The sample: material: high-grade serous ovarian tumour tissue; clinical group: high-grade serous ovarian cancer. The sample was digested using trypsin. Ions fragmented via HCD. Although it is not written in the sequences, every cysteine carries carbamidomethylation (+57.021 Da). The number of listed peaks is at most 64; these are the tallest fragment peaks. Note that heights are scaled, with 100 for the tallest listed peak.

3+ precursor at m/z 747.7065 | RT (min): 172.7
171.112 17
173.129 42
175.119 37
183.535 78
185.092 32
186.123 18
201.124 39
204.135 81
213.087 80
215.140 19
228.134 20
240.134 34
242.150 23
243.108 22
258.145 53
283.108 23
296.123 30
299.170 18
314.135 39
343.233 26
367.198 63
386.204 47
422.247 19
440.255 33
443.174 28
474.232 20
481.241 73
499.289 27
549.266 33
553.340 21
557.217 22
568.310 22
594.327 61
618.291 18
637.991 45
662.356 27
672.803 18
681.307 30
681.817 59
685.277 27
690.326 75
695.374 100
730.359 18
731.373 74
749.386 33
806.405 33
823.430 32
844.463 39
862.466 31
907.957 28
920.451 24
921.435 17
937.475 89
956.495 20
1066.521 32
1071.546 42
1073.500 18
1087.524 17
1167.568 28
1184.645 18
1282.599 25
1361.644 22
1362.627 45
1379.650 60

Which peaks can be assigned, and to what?
695.374: y6 | 937.475: y8 | 204.135: y2 | 213.087: int PD | 690.326: y12^2 | 731.373: b7-H2O | 481.241: y4 | 367.198: y3 | 594.327: y5 | 1379.650: y12 | 681.817: y12-NH3^2 | 258.145: b3 | 386.204: int SGLQ | 1362.627: y12-NH3 | 173.129: a2 | 201.124: b2 | 314.135: int PDT | 844.463: b8-H2O | 240.134: b3-H2O | 749.386: b7 | 806.405: y7-NH3 | 185.092: int PD-CO | 1066.521: y9 | 823.430: y7 | 862.466: b8 | 296.123: int PDT-H2O | 1167.568: y10 | 499.289: b5 | 685.277: int PDTENQ | 662.356: b6 | 1282.599: y11 | 920.451: y8-NH3 | 242.150: int LQ | 1361.644: y12-H2O | 557.217: int PDTEN | 243.108: int NQ | 228.134: int LN | 215.140: int TL | 299.170: int GLQ | 186.123: y2-H2O | 171.112: int GL

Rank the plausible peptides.
ISGLQYSIPDTENQTLNYGK (confidence 99%)

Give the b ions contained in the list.
b2, b3, b5, b6, b7 and b8.

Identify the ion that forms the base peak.
The peak at m/z 695.374 comes from y6, that is, the last 6 residues (TLNYGK), charge 1+.

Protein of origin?
Sickle tail protein homolog (KIAA1217, Q5T5P2), residues 1286 to 1305.